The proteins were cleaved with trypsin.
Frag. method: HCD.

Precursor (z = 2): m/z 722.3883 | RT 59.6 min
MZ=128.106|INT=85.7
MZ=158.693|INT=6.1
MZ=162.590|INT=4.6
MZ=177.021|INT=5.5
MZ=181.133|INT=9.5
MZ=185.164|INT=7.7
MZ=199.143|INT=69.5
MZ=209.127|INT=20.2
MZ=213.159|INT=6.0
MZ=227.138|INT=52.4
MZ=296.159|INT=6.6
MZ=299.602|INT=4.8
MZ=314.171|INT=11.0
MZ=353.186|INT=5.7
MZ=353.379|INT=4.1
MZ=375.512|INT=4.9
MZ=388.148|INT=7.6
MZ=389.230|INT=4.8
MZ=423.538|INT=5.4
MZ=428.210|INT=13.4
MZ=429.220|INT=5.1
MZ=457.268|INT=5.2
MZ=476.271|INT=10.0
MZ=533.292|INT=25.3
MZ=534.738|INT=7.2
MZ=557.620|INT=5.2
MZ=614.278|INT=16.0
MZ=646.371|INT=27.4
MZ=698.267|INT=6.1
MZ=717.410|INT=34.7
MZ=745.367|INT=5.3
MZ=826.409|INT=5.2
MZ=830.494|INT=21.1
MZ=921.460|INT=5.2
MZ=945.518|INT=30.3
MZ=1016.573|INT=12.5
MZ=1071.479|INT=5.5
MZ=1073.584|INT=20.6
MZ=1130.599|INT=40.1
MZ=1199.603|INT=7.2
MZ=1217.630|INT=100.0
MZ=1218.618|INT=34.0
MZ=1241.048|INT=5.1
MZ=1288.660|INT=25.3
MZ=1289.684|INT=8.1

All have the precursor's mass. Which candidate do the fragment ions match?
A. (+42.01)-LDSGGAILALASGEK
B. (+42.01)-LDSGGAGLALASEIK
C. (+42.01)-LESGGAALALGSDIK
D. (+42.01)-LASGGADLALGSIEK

Option: D; peptide: (+42.01)-LASGGADLALGSIEK.

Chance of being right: 99%
Fragment assignments: 389.230 y3, 476.271 y4, 533.292 y5, 646.371 y6, 717.410 y7, 830.494 y8, 945.518 y9, 1016.573 y10, 1073.584 y11, 1130.599 y12, 1217.630 y13, 1288.660 y14, 227.138 b2, 314.171 b3, 428.210 b5, 614.278 b7, 1199.603 y13-H2O, 209.127 b2-H2O, 296.159 b3-H2O, 353.186 b4-H2O, 128.106 a1, 199.143 a2